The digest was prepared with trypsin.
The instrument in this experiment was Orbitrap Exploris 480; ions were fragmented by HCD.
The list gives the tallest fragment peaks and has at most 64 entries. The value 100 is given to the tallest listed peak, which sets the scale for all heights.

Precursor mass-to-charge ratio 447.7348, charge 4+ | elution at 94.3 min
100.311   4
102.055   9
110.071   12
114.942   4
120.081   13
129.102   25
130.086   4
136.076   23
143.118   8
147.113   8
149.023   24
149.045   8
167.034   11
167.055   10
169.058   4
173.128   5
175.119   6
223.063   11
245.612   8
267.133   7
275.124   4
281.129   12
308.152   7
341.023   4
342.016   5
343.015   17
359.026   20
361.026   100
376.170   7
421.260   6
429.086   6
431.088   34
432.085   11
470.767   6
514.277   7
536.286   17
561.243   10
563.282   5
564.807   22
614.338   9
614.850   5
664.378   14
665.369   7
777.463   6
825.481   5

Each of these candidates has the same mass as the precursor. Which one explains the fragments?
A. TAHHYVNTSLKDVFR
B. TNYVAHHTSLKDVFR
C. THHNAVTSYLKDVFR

C; THHNAVTSYLKDVFR. The matched b and y ions number 5 for A, 5 for B and 13 for C.

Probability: 0.99
Peak labels:
ion	m/z
imm H	110.07
imm F	120.08
imm Y	136.08
y1	175.12
b4++	245.61
b5++	281.13
b3	376.17
y3	421.26
y7++	470.77
y8++	514.28
y4	536.29
b5	561.24
y9++	564.81
y10++	614.34
y5	664.38
y6	777.46